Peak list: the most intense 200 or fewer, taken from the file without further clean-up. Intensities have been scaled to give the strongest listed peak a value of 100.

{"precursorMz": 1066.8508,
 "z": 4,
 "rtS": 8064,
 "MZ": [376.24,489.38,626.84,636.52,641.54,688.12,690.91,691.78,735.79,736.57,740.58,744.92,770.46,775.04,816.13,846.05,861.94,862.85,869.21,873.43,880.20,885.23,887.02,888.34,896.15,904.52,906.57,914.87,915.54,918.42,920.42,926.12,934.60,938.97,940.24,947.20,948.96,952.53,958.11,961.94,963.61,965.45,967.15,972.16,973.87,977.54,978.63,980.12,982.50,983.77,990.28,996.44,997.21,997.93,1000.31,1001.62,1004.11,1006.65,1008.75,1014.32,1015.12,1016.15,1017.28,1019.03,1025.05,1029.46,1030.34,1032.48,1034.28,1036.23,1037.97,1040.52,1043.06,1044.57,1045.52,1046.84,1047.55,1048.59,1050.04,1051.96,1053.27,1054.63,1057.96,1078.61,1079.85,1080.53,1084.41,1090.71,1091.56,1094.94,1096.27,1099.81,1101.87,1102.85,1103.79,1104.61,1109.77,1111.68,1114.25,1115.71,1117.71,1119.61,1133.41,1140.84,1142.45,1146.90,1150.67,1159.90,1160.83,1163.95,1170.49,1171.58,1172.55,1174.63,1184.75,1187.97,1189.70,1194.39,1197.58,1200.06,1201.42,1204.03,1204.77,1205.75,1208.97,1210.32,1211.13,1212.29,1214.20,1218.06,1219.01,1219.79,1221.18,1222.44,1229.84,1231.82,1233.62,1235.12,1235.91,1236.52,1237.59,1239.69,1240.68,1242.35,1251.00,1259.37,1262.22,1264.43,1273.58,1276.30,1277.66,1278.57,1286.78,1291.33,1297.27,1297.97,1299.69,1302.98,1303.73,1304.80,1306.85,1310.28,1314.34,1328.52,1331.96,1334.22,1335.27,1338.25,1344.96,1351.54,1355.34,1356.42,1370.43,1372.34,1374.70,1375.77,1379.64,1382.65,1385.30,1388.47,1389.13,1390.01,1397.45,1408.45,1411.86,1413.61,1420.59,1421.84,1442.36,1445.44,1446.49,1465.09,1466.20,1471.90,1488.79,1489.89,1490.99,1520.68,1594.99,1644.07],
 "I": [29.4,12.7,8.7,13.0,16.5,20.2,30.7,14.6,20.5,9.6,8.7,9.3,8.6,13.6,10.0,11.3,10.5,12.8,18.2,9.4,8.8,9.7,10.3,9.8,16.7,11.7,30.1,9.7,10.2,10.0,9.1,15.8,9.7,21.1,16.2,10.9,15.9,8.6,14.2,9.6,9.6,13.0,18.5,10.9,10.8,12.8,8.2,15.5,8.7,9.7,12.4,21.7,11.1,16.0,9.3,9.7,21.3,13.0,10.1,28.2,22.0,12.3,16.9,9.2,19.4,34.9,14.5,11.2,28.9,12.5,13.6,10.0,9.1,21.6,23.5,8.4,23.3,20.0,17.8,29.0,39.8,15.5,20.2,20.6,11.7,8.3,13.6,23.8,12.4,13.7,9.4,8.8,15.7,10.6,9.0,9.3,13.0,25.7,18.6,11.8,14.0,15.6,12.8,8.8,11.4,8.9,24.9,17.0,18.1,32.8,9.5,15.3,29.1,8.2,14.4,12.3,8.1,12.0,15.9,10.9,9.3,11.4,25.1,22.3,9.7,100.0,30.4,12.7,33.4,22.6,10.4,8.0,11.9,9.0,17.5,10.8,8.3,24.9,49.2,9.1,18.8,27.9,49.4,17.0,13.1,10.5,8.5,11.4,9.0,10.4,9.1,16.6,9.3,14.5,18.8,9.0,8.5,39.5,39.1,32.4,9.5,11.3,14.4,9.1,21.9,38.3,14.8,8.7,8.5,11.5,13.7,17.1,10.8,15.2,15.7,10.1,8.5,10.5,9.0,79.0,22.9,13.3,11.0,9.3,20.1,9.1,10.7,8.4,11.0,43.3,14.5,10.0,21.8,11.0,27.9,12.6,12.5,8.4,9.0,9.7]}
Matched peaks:
y1: 376.24
y2: 489.38
y3: 636.52
y6: 906.57
y7: 977.54
y8: 1078.61
y10: 1277.66
y11: 1374.70
y12: 1488.79
y18 2+: 1029.46
y27 2+: 1442.36
b8 2+: 690.91
b16 2+: 1053.27
b18 2+: 1160.83
b21 2+: 1302.98
b23 2+: 1388.47
b24 2+: 1445.44
b28 2+: 1644.07
y7 M+1: 978.63
y11 M+1: 1375.77
y12 M+1: 1489.89
Suggested sequence: (+229.16)-FAAEEFK(+229.16)VPAATSAIITNDGIGINPAQTAGNVFLK(+229.16) selected as M+1
Estimated probability: 85%
Could also be: something unlisted [15%]
Elemental formula: C186[13C]12H315N44[15N]3O56; Calculated monoisotopic mass: 4262.3559 Da; Intensity explained: 16%; Bonds covered: 14 of 34; Source protein: Ubiquitin-fold modifier 1 (Ufm1, P61961); Residues: 35-69; Species: Mus musculus; Measured neutral mass: 4263.374 Da (M+1 peak); Residues the ladder does not order: F1-V8, P9-I16, D19-I21, G22-I23, A26-Q27, G30-V32

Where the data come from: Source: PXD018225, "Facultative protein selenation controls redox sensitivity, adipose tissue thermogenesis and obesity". The sample analysed here came from Mus musculus. Digestion was done with trypsin. Instrument: LTQ Orbitrap Velos (fragmentation by CID). Fragment masses are of low resolution, good to about 0.5 m/z.